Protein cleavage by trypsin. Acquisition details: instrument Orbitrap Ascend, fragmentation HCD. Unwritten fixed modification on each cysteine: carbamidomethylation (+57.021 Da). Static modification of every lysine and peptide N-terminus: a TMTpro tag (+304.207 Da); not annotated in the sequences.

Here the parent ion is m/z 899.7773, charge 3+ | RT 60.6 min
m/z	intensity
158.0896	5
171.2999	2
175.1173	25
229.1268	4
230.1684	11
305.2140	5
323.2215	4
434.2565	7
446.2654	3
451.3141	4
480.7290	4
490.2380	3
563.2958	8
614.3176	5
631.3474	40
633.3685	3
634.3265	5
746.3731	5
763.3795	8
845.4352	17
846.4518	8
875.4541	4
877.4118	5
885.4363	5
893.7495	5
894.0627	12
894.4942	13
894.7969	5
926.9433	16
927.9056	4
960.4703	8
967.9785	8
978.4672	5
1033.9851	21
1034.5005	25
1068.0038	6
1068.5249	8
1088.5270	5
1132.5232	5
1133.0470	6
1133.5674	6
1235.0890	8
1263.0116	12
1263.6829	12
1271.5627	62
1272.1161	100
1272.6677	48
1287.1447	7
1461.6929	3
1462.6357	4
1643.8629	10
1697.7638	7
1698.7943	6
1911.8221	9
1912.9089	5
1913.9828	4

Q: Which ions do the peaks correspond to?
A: y1 +R = 175.1173, y4 +SLA = 446.2654, y6 +NA = 631.3474, y7 +D = 746.3731, y8 +V = 845.4352, y9 +D = 960.4703, y9(2+) = 480.7290, y10 +Q = 1088.5270, y17(2+) = 967.9785, y19(2+) +AE = 1068.0038, y20(2+) +E = 1132.5232, b1 +E = 434.2565, b2 +E = 563.2958, b3 +A = 634.3265, b4 +E = 763.3795, b5 +N = 877.4118, b6 +T = 978.4672, b13(2+) = 926.9433, b15(2+) +VD = 1033.9851, y1-NH3 = 158.0896, y2-NH3 = 229.1268, y6-NH3 = 614.3176, y13-NH3 = 1461.6929, cleaved tag = 305.2140

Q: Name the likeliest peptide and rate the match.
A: EEAENTLQSFRQDVDNASLAR 0.99

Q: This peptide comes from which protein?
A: Vimentin (VIM, P08670, Homo sapiens), residues 197 to 217.

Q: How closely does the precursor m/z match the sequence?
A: Error -8.4 ppm vs. calculated m/z 899.7848.